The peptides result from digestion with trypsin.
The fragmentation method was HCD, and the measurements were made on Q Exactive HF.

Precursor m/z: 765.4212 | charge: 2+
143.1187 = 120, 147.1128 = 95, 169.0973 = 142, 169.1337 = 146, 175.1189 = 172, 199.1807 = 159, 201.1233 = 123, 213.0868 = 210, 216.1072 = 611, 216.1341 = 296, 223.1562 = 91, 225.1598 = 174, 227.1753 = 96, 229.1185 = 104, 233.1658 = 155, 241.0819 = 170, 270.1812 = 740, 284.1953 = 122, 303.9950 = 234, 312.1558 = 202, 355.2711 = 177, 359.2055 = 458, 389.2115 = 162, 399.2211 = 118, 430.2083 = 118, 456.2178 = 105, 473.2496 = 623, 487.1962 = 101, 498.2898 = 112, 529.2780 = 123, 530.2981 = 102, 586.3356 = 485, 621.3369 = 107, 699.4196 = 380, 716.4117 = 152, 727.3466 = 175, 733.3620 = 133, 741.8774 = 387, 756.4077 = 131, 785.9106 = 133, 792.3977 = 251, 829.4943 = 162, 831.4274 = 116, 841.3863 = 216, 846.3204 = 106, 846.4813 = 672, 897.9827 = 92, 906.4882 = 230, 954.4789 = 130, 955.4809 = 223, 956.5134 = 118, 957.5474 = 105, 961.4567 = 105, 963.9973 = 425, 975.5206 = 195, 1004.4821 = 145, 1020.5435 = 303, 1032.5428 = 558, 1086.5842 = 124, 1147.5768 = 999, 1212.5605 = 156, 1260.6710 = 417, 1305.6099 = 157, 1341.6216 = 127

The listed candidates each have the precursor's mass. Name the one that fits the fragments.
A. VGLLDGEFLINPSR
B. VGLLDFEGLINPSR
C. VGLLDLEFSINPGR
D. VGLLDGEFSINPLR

VGLLDGEFLINPSR, labeled A. Matched fragment ions of the b and y series: 13 for A, 11 for B, 6 for C and 10 for D.

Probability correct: 99%
Annotation: 1147.5768 y10; 270.1812 b3; 846.4813 y7; 473.2496 y4; 1032.5428 y9; 586.3356 y5; 359.2055 y3; 1260.6710 y11; 699.4196 y6; 975.5206 y8; 175.1189 y1; 199.1807 internal-LL-CO; 756.4077 p-H2O^2+; 201.1233 internal-LD-CO; 284.1953 internal-GLL; 831.4274 b8; 498.2898 b5; 456.2178 y4-NH3; 229.1185 internal-LD; 227.1753 internal-LL